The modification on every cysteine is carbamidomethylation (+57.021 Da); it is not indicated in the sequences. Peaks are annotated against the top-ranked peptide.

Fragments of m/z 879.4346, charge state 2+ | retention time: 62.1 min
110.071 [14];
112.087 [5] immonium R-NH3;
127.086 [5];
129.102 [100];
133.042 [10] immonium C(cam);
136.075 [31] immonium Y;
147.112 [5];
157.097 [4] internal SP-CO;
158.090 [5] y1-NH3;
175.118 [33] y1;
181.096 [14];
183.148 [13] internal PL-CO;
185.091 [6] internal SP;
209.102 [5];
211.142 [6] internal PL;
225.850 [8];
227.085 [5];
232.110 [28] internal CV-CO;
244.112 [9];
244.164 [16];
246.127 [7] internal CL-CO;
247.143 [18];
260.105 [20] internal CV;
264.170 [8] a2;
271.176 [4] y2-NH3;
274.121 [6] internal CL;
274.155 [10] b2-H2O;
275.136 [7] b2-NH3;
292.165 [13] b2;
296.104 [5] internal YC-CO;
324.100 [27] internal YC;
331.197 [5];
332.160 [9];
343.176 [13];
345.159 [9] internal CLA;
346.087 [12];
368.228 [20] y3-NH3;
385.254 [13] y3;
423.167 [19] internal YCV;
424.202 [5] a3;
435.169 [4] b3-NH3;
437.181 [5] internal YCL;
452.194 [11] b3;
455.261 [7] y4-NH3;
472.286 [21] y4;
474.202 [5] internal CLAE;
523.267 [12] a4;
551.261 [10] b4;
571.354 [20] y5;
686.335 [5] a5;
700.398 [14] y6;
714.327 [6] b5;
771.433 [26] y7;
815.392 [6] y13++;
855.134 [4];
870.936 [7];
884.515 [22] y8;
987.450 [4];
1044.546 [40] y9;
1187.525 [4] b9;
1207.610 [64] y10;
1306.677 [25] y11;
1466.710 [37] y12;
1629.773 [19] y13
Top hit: KYCVYCLAEVSPLR
Assignment confidence: very strong, 99%
Modifications: only the fixed ones
Formula: C78H124N20O22S2
Calculated monoisotopic mass: 1756.8640 Da
Cleavages seen: 12 of 13
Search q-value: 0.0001
Source protein: Transcriptional adapter 2-beta (TADA2B, Q86TJ2)
Protein positions: 7-20
Neutral mass: 1756.855 Da
Residues whose order the peaks leave open: P12-L13

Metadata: Sample source (organism): Homo sapiens. The sample: strain: Expi293F; material: purified recombinant PBAF complex bound to acetylated nucleosome; treatment: DSS cross-linking with ADP-BeF3. Proteolytic enzyme: trypsin. Instrument: Q Exactive; fragmentation: HCD.